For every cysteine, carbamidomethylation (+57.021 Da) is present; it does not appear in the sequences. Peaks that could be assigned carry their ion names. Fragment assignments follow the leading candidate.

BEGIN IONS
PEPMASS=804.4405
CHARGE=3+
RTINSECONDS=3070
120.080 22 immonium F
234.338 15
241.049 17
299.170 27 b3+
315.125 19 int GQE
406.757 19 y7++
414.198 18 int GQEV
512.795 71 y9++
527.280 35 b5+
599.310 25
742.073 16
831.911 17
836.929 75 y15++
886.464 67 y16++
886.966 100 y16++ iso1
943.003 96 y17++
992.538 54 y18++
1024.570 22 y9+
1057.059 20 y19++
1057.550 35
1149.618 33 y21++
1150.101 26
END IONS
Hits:
* IGQEVIVSFLEGDPDRPIITGR [probable]
Precursor mass error: +5.8 ppm | Backbone bonds with an ion: 8 of 21 | Neutral mass: 2410.300 Da | Stretches of unproven order: G2-Q3, S8-D13, P14-D15, R16-R22

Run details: The peptides come from proteins digested with trypsin. Peptides were fragmented with HCD and the spectra were recorded on Orbitrap Exploris 480.